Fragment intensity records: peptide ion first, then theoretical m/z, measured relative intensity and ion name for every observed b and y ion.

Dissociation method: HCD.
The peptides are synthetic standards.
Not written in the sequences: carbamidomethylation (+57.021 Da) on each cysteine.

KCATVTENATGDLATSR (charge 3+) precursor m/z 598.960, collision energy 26
• 175.119=407 "y1"
• 231.112=2336 "b4 2+"
• 262.151=555 "y2"
• 274.164=123 "y5 2+"
• 289.133=136 "b2"
• 331.171=180 "b6 2+"
• 360.170=433 "b3"
• 363.199=2120 "y3"
• 395.692=426 "b7 2+"
• 410.712=1020 "y8 2+"
• 434.236=4482 "y4"
• 446.230=82 "y9 2+"
• 452.713=1835 "b8 2+"
• 461.218=700 "b4"
• 488.232=3745 "b9 2+"
• 503.252=109 "y10 2+"
• 538.756=1284 "b10 2+"
• 547.320=2747 "y5"
• 560.286=2954 "b5"
• 567.266=451 "b11 2+"
• 624.780=551 "b12 2+"
• 661.334=1783 "b6"
• 662.347=3730 "y6"
• 716.840=617 "b14 2+"
• 718.355=414 "y14 2+"
• 719.368=10000 "y7"
• 790.376=2959 "b7"
• 820.416=7817 "y8"
• 891.453=1313 "y9"
• 904.419=1906 "b8"
• 975.456=1804 "b9"
• 1005.496=853 "y10"
• 1076.504=145 "b10"
• 1248.552=446 "b12"

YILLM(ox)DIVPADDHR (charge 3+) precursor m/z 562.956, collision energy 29
• 156.593=26 "y2 2+"
• 175.119=398 "y1"
• 214.106=34 "y3 2+"
• 271.620=12 "y4 2+"
• 277.155=1803 "b2"
• 307.138=41 "y5 2+"
• 312.178=2937 "y2"
• 355.664=5151 "y6 2+"
• 390.239=683 "b3"
• 405.199=257 "y7 2+"
• 427.205=445 "y3"
• 461.741=18 "y8 2+"
• 503.323=323 "b4"
• 519.254=35 "y9 2+"
• 542.232=555 "y4"
• 592.772=564 "y10 2+"
• 613.269=825 "y5"
• 649.314=469 "y11 2+"
• 650.358=287 "b5"
• 705.856=798 "y12 2+"
• 710.322=10000 "y6"
• 762.398=58 "y13 2+"
• 765.385=2031 "b6"
• 809.390=1299 "y7"
• 878.469=807 "b7"
• 922.474=178 "y8"
• 977.538=88 "b8"
• 1037.501=316 "y9"
• 1184.536=82 "y10"

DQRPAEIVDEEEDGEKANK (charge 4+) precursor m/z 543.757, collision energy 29
• 147.113=1108 "y1"
• 244.093=433 "b2"
• 261.156=486 "y2"
• 284.646=231 "b5 2+"
• 323.680=315 "y6 2+"
• 332.193=640 "y3"
• 349.167=1494 "b6 2+"
• 381.193=241 "y7 2+"
• 400.194=670 "b3"
• 405.709=1117 "b7 2+"
• 421.849=103 "y11 3+"
• 445.714=406 "y8 2+"
• 454.872=589 "y12 3+"
• 455.243=107 "b8 2+"
• 460.288=526 "y4"
• 492.567=113 "y13 3+"
• 510.236=1401 "y9 2+"
• 568.284=1071 "b5"
• 574.757=2328 "y10 2+"
• 632.270=10000 "y11 2+"
• 643.645=670 "y17 3+"
• 646.352=959 "y6"
• 681.805=4275 "y12 2+"
• 686.331=126 "y18 3+"
• 697.326=7300 "b6"
• 738.347=688 "y13 2+"
• 761.379=1003 "y7"
• 802.868=138 "y14 2+"
• 810.410=4202 "b7"
• 890.421=765 "y8"
• 909.479=240 "b8"
• 1019.464=525 "y9"

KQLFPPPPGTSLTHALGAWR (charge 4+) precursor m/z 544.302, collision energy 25
• 175.119=120 "y1"
• 259.160=73 "b4 2+"
• 307.687=3245 "b5 2+"
• 356.213=1614 "b6 2+"
• 370.245=49 "b3"
• 404.739=349 "b7 2+"
• 405.722=69 "y7 2+"
• 432.235=55 "y3"
• 456.246=274 "y13 3+"
• 456.246=274 "y8 2+"
• 488.597=712 "y14 3+"
• 489.257=285 "y4"
• 501.277=61 "b14 3+"
• 512.788=56 "y9 2+"
• 517.313=3286 "b4"
• 520.948=643 "y15 3+"
• 553.298=815 "y16 3+"
• 556.304=144 "y10 2+"
• 602.341=167 "y5"
• 606.828=206 "y11 2+"
• 614.366=2488 "b5"
• 635.339=900 "y12 2+"
• 673.378=205 "y6"
• 683.865=10000 "y13 2+"
• 711.419=330 "b6"
• 732.391=4648 "y14 2+"
• 780.918=729 "y15 2+"
• 810.437=277 "y7"
• 911.485=265 "y8"
• 1111.601=46 "y10"
• 1366.723=42 "y13"

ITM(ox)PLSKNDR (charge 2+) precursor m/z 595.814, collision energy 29
• 175.119=1661 "y1"
• 215.139=395 "b2"
• 362.174=340 "b3"
• 415.230=1854 "y7 2+"
• 488.748=3804 "y8 2+"
• 539.271=2281 "y9 2+"
• 619.316=1417 "y5"
• 732.400=452 "y6"
• 829.453=10000 "y7"
• 976.488=384 "y8"

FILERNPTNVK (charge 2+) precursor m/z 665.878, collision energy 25
• 147.113=10000 "y1"
• 246.181=7700 "y2"
• 261.160=9731 "b2"
• 360.224=4492 "y3"
• 374.244=1349 "b3"
• 414.738=1783 "y7 2+"
• 461.272=912 "y4"
• 479.259=914 "y8 2+"
• 486.269=1312 "b8 2+"
• 503.286=1329 "b4"
• 535.801=7520 "y9 2+"
• 543.291=7549 "b9 2+"
• 558.325=4370 "y5"
• 592.343=2759 "y10 2+"
• 592.825=7349 "b10 2+"
• 659.388=2642 "b5"
• 672.367=2126 "y6"
• 773.430=6216 "b6"
• 828.469=3059 "y7"
• 870.483=707 "b7"
• 957.511=3318 "y8"
• 971.531=4912 "b8"
• 1070.595=7627 "y9"
• 1085.574=9878 "b9"
• 1183.679=202 "y10"
• 1184.642=9834 "b10"

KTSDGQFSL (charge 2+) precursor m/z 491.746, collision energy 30
• 132.102=6108 "y1"
• 219.134=10000 "y2"
• 230.150=504 "b2"
• 309.148=587 "b6 2+"
• 317.182=276 "b3"
• 366.202=834 "y3"
• 382.682=522 "b7 2+"
• 426.198=1588 "b8 2+"
• 432.209=1125 "b4"
• 489.230=294 "b5"
• 551.282=69 "y5"
• 617.289=8750 "b6"
• 666.309=101 "y6"
• 764.357=7827 "b7"
• 851.389=4077 "b8"

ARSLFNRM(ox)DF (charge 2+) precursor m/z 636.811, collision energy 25
• 166.086=260 "y1"
• 228.146=622 "b2"
• 281.113=329 "y2"
• 423.241=814 "b7 2+"
• 428.149=313 "y3"
• 496.758=247 "b8 2+"
• 554.272=10000 "b9 2+"
• 689.373=417 "b6"
• 698.293=390 "y5"
• 845.361=326 "y6"
• 1045.477=1126 "y8"

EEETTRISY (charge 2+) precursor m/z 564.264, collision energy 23
• 182.081=7847 "y1"
• 259.092=3162 "b2"
• 269.113=10000 "y2"
• 370.701=539 "y6 2+"
• 373.669=170 "b6 2+"
• 382.197=1234 "y3"
• 388.135=862 "b3"
• 430.211=381 "b7 2+"
• 435.222=956 "y7 2+"
• 473.727=1436 "b8 2+"
• 489.183=251 "b4"
• 499.743=274 "y8 2+"
• 538.298=2837 "y4"
• 590.230=66 "b5"
• 639.346=4045 "y5"
• 740.394=4373 "y6"
• 746.332=594 "b6"
• 859.416=1499 "b7"
• 869.436=4087 "y7"
• 946.448=963 "b8"
• 998.479=137 "y8"

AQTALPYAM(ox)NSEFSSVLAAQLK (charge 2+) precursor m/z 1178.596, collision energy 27
• 200.103=573 "b2"
• 260.197=255 "y2"
• 301.151=387 "b3"
• 372.188=1859 "b4"
• 388.255=365 "y3"
• 459.293=867 "y4"
• 485.272=1942 "b5"
• 530.330=605 "y5"
• 643.414=715 "y6"
• 816.425=422 "b8"
• 829.514=516 "y8"
• 916.546=430 "y9"
• 936.464=10000 "y17 2+"
• 963.460=392 "b9"
• 993.006=1632 "y18 2+"
• 1028.525=659 "y19 2+"
• 1063.615=522 "y10"
• 1279.689=465 "y12"
• 1393.732=994 "y13"
• 1540.768=821 "y14"
• 1611.805=627 "y15"
• 1774.868=358 "y16"
• 1871.921=5605 "y17"